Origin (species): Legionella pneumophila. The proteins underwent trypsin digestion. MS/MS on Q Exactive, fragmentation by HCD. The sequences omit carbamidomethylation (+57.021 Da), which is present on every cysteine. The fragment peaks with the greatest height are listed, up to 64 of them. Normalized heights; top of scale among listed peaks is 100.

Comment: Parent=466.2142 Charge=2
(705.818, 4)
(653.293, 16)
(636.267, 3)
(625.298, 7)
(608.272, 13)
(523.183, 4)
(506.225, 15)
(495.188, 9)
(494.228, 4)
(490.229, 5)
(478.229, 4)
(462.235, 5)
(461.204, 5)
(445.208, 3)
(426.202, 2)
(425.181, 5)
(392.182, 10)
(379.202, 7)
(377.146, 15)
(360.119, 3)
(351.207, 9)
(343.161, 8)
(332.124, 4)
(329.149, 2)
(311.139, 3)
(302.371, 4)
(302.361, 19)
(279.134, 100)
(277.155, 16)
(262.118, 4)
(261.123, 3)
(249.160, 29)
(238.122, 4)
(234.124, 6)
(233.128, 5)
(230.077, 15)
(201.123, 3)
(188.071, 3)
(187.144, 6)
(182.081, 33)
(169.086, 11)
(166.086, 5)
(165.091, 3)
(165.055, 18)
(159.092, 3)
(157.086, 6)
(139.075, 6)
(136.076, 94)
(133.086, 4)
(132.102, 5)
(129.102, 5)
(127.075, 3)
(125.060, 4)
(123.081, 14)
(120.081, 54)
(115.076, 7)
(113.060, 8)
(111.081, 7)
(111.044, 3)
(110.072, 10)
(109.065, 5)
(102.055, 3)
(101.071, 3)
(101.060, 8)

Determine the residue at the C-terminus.
Y, that is, tyrosine.

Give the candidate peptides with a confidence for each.
YLDNFPY
Certainty: 0.95

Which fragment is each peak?
y(1) 182.081
y(2) 279.134
y(3) 426.202
b(2) 277.155
b(3) 392.182
b(4) 506.225
b(5) 653.293
y(2)-18 261.123
b(5)-17 636.267
a(2) 249.160
a(4) 478.229
a(5) 625.298
int(DN) 230.077
int(NF-28) 234.124
int(NF) 262.118
int(LDN) 343.161
int(DNF) 377.146
int(LDNF) 490.229
imm F 120.081
imm Y 136.076

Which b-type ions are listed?
b2, b3, b4 and b5.